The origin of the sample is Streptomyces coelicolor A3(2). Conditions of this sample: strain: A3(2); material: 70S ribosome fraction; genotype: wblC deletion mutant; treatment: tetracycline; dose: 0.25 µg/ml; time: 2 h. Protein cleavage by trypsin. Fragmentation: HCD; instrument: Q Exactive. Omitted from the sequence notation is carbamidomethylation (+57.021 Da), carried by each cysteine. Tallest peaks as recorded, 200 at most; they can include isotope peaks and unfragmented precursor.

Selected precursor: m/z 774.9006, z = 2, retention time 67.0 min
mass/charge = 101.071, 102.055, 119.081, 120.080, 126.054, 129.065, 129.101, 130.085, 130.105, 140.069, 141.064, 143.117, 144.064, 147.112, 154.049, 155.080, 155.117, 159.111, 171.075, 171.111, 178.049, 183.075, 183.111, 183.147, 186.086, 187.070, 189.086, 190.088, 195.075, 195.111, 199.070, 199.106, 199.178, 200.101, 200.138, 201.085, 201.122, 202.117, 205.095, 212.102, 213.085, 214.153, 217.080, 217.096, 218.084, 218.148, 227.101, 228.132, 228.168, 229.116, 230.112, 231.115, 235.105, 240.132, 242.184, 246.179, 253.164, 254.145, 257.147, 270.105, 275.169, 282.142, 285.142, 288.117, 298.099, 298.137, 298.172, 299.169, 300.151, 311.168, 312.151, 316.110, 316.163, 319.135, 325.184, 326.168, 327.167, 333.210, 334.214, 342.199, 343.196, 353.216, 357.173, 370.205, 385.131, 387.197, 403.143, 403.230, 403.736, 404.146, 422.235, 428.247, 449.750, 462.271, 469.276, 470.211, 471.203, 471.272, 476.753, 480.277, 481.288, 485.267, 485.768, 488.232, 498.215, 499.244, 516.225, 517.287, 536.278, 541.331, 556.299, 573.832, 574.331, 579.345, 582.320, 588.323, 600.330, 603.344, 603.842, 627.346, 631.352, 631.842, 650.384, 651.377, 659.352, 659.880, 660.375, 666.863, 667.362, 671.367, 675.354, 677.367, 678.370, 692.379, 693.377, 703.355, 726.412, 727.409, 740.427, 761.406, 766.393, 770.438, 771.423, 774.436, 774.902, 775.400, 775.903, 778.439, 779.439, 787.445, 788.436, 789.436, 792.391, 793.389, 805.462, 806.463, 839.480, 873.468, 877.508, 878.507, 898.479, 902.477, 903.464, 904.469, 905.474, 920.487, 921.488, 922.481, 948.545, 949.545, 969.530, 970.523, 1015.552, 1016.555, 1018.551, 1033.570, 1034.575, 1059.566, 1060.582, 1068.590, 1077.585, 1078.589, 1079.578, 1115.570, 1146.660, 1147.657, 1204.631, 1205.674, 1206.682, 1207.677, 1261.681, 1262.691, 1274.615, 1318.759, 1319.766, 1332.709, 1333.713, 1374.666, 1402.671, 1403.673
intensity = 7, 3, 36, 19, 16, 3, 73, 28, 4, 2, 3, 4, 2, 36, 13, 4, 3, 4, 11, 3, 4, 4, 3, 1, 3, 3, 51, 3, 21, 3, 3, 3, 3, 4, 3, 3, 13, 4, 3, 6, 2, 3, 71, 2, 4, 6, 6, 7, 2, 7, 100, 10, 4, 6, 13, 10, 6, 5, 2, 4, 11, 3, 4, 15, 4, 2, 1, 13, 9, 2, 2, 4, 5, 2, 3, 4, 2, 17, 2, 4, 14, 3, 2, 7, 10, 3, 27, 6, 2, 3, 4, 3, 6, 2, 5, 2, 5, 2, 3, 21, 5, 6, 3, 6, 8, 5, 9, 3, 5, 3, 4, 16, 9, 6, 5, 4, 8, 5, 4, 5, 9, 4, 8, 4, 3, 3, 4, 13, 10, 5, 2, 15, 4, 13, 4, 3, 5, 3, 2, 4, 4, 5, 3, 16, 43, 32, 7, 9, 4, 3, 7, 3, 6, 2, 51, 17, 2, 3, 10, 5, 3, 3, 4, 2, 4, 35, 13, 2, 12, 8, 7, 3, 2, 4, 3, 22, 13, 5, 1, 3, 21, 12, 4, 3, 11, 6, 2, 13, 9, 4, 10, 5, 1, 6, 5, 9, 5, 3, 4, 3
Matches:
#1 SEADLLDIRNFGAK [confident, 99%]
Modified residues: none | Monoisotopic mass: 1547.7944 Da | Bond coverage: 12 of 13 | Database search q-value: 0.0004 | Neutral mass: 1547.787 Da | Order not fixed by the main ion series: S1-E2
Fragment matches: y1-18 (129.101); b2 (217.080); y7 (805.462); a2 (189.086); p^2+ (774.902); y1 (147.112); y8 (920.487); p^2+ iso1 (775.400); y1-17 (130.085); b4 (403.143); y9 (1033.570); imm(F) (120.080); y7 iso1 (806.463); y10^2+ (573.832); b3 (288.117); y8 iso1 (921.488); y2-17 (201.122); y9 iso1 (1034.575); y12^2+ (666.863); y6 (692.379); y3 (275.169); y10 (1146.660); b4-18 (385.131); y12^2+ iso1 (667.362); y11 (1261.681); ADL internal (300.151); b5 (516.225); y12 (1332.709); y10^2+ iso1 (574.331); b5-18 (498.215); p^2+ iso2 (775.903); y7-17 (788.436); GA-28 internal (101.071); DL internal (229.116); a5 (488.232); y7^2+ (403.230); y10 iso1 (1147.657); y2 (218.148); y5 (536.278); y11 iso1 (1262.691); y12 iso1 (1333.713); b2 iso1 (218.084); y1-18 iso1 (130.105); y6 iso1 (693.377); EAD-18 internal (298.099); y4 (422.235); EA-18 internal (183.075); b3-18 (270.105); DLL internal (342.199); EAD internal (316.110); y8-17 (903.464); y9^2+ (517.287); a2 iso1 (190.088); EA internal (201.085); FG internal (205.095); imm(E) (102.055); y2-18 (200.138); b4 iso1 (404.146); b2-18 (199.070); GA internal (129.065); y8-18 (902.477); AD internal (187.070); y7-17 iso1 (789.436); y6-17 (675.354); y8-17 iso1 (904.469); y9-18 (1015.552); y7^2+ iso1 (403.736); NFG internal (319.135); b11 (1274.615)
Looks chimeric with: TQIKEAVQAVFSVK/2 at m/z 774.44, with b2 (230.112); y2 (246.179); y3 (333.210); b3 (343.196); y4 (480.277); y5 (579.345); b5 (600.330); y6 (650.384); b6 (671.367); b7 (770.438); y7 (778.439); y8 (877.508); y9 (948.545); b9 (969.530); b10 (1068.590); y10 (1077.585); y11 (1205.674); y12 (1318.759)